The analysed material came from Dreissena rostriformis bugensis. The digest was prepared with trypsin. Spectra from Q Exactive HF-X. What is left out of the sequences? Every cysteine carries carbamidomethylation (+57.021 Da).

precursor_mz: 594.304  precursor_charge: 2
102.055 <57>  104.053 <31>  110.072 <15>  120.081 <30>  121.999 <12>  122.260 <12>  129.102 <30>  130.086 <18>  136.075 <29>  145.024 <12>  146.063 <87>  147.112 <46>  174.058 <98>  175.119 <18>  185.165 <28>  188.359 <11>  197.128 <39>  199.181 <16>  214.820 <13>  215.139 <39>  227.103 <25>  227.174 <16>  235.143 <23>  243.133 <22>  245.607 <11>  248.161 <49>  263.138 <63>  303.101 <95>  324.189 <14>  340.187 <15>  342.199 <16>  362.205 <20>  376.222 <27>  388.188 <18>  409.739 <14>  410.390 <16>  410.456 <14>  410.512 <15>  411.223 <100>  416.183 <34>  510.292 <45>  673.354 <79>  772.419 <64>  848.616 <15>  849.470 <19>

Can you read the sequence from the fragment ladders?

Precursor m/z 594.304 at 2+ works out to 1186.593 Da neutral mass.

Here is the y series, read from the C-terminus and starting from water plus a proton (19.018):
y1 147.112: +128.094 = K
y2 248.161: +101.049 = T
y3 411.223: +163.062 = Y
y4 510.292: +99.069 = V
y5 673.354: +163.062 = Y
y6 772.419: +99.065 = V
The gap from the last y ion to the whole peptide (MH+) is 415.18, which corresponds to unidentified residues

From a start of one proton (1.007), the b ions read from the N-terminal end:
b1 174.058: +173.051 = M with the terminal +42.01
b2 303.101: +129.043 = E
b3 416.183: +113.082 = L/I

The match is the peptide (ac)-MEIVYVYTK. Its calculated mass is 1186.594 Da. The ladders do not distinguish L from I.

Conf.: very strong, 99%
Peak labels:
102.055,Imm-E
104.053,Imm-M
129.102,y1-H2O
130.086,y1-NH3
136.075,Imm-Y
146.063,a1
147.112,y1
174.058,b1
215.139,internal EI-CO
235.143,internal VY-CO
243.133,internal EI
248.161,y2
263.138,internal VY
303.101,b2
324.189,internal EIV-H2O
342.199,internal EIV
362.205,internal VYV
376.222,internal IVY
388.188,a3
411.223,y3
416.183,b3
510.292,y4
673.354,y5
772.419,y6